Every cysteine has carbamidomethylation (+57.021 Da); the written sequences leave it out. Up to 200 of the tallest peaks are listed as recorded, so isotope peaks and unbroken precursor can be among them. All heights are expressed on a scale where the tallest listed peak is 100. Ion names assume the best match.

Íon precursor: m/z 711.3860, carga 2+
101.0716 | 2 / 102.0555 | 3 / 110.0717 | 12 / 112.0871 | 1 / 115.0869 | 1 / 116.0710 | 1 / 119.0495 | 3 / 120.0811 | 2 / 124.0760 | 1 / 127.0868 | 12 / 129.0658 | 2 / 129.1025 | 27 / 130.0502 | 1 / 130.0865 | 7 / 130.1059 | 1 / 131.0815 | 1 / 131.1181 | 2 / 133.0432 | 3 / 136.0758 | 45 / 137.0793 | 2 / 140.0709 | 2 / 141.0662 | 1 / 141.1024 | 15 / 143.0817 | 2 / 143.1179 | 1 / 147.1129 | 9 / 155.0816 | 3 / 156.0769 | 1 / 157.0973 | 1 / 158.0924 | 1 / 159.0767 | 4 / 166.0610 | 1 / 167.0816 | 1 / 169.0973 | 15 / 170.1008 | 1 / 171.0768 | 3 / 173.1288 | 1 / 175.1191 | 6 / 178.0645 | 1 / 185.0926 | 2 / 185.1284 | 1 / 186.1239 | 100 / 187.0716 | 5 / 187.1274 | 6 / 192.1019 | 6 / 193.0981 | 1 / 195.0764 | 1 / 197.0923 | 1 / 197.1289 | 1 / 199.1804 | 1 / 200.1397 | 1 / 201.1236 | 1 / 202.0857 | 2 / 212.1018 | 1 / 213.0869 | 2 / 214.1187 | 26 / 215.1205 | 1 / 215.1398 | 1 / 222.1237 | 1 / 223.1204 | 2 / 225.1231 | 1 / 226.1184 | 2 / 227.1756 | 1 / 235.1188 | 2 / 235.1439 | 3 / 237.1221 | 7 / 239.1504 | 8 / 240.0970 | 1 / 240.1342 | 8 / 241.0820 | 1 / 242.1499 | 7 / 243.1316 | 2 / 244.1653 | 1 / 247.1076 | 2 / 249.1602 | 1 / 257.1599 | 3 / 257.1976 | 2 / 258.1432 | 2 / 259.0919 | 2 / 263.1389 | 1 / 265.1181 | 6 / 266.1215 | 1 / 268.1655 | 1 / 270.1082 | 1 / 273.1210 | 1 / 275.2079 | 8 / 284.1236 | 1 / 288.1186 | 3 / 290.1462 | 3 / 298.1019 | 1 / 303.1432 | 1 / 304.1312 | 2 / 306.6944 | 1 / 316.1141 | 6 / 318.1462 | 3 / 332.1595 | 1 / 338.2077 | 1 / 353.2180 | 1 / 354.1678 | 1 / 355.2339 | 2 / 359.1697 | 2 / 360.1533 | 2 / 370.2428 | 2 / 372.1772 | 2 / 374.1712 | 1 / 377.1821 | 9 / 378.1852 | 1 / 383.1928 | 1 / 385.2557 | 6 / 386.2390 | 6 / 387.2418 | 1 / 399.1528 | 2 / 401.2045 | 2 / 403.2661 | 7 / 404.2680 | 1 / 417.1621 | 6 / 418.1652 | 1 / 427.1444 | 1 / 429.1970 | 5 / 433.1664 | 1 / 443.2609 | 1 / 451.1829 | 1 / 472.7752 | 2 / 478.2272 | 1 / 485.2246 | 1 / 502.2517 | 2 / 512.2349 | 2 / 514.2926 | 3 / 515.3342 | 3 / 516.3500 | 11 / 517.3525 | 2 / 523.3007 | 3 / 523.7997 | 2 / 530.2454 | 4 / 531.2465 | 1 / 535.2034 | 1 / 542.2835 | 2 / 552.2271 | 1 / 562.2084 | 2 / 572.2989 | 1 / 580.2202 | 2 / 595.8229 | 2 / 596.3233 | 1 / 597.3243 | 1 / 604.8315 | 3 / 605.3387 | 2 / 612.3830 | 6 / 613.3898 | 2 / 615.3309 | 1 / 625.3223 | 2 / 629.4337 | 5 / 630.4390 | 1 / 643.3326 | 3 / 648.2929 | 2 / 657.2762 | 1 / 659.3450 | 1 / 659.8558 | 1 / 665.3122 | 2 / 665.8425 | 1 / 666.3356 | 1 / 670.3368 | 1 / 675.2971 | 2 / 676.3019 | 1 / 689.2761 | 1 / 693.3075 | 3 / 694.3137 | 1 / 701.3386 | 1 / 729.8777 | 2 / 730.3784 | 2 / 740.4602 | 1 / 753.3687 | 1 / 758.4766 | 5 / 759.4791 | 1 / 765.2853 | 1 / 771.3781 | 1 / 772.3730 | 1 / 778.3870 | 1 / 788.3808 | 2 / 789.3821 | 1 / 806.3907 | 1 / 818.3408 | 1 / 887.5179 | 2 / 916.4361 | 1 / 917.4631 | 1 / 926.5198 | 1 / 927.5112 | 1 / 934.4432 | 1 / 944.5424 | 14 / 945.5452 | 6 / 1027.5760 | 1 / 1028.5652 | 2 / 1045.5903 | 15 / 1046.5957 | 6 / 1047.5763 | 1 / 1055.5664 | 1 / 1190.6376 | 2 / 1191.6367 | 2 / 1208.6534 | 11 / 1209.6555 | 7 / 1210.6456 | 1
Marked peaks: imm Q = 101.0716, imm E = 102.0555, y1-H2O = 129.1025, y1-NH3 = 130.0865, y1-H2O isotope = 130.1059, TG-CO internal = 131.0815, imm Y = 136.0758, imm Y isotope = 137.0793, TG-H2O internal = 141.0662, y1 = 147.1129, TG internal = 159.0767, a2 = 186.1239, GE internal = 187.0716, a2 isotope = 187.1274, b2-NH3 = 197.0923, IL-CO internal = 199.1804, b2 = 214.1187, b2 isotope = 215.1205, IL internal = 227.1756, VY-CO internal = 235.1439, YT-CO internal = 237.1221, EE-H2O internal = 241.0820, LQ internal = 242.1499, YT-H2O internal = 247.1076, QK internal = 257.1599, y2-H2O = 257.1976, EE internal = 259.0919, VY internal = 263.1389, YT internal = 265.1181, YT internal isotope = 266.1215, TGE-H2O internal = 270.1082, y2 = 275.2079, TGE internal = 288.1186, GEE-H2O internal = 298.1019, GEE internal = 316.1141, EEI-H2O internal = 354.1678, ILQ internal = 355.2339, b3-H2O = 359.1697, b3-NH3 = 360.1533, LQK internal = 370.2428, EEI internal = 372.1772, b3 = 377.1821, b3 isotope = 378.1852, y3-H2O = 385.2557, y3-NH3 = 386.2390, y3-NH3 isotope = 387.2418, y3 = 403.2661, y3 isotope = 404.2680, TGEE internal = 417.1621, TGEE internal isotope = 418.1652, GEEI internal = 429.1970, YTGE internal = 451.1829, y8 2+ = 472.7752, b4 = 478.2272, y9-H2O 2+ = 514.2926, y4 = 516.3500, y4 isotope = 517.3525, y9 2+ = 523.3007, y9 2+ isotope = 523.7997, y10-H2O 2+ = 595.8229, y10-H2O 2+ isotope = 596.3233, y10 2+ = 604.8315, y10 2+ isotope = 605.3387, y5 = 629.4337, y5 isotope = 630.4390, y6-H2O = 740.4602, y6 = 758.4766, y6 isotope = 759.4791, y7 = 887.5179, y8-NH3 = 927.5112, y8 = 944.5424, y8 isotope = 945.5452, y9-H2O = 1027.5760, y9-NH3 = 1028.5652, y9 = 1045.5903, y9 isotope = 1046.5957, y10-H2O = 1190.6376, y10-H2O isotope = 1191.6367, y10 = 1208.6534, y10 isotope = 1209.6555
Plausible peptides:
1. NVYTGEEILQKK (very high)
PTMs: none
Calculated mass: 1420.7562 Da
Precursor error: +0.9 ppm
Share of listed intensity explained: 65%
Source protein: Vascular endothelial growth factor receptor 1 (FLT1, P17948)
Organism: Homo sapiens
Measured neutral mass: 1420.757 Da

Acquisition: The sample was obtained from Homo sapiens. Primary human umbilical vein endothelial cells (HUVECs) were inflammatory stimulated, and their secretome was profiled by shotgun proteomics to find induced cytokines and chemokines. These candidates were then used to build a targeted MRM assay. This dataset holds the shotgun runs of supernatants from interleukin-1 beta stimulated cells. Sample conditions: strain: HUVEC (primary human umbilical vein endothelial cells); material: cell culture supernatant (secretome); treatment: interleukin-1 beta; method: shotgun LC-MS/MS, Q Exactive. Digestion: trypsin. Tandem mass spectra were obtained by HCD.